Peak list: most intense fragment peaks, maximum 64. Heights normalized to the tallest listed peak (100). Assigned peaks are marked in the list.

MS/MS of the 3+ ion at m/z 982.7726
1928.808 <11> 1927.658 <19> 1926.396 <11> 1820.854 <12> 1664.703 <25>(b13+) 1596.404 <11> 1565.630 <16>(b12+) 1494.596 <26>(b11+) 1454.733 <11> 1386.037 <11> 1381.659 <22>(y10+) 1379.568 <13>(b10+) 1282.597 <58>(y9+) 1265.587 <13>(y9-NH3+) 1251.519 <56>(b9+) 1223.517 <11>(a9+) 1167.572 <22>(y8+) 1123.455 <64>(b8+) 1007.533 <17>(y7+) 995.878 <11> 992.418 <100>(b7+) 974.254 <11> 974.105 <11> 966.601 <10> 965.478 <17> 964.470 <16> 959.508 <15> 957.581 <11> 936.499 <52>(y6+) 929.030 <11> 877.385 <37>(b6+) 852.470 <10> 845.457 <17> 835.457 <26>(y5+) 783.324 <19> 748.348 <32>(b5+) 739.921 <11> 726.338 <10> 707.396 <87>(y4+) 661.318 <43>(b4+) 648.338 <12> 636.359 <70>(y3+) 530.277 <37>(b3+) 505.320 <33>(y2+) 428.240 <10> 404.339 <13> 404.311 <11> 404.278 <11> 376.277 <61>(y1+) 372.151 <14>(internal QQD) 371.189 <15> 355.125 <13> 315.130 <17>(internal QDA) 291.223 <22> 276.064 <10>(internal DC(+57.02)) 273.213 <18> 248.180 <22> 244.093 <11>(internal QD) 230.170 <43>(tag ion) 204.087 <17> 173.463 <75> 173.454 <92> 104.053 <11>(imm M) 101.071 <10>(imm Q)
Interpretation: (+229.16)-NADMSEDMQQDAVDC(+57.02)ATQAMEK(+229.16)
Probability correct: 0.99
Modifications: a TMT 6/10/11-plex tag on the N-terminus, carbamidomethylation on C15 and a TMT 6/10/11-plex tag on K22 | Calculated monoisotopic mass: 2945.2917 Da | Error: +1.5 ppm | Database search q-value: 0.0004 | Order taken from the database: N1-D3

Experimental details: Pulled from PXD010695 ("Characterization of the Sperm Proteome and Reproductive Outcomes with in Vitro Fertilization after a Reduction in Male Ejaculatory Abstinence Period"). The sample material stems from Homo sapiens. Sample details: material: sperm from semen; clinical group: normal. Digestion protease: trypsin. Tandem mass spectra were obtained on Orbitrap Fusion by means of HCD fragmentation.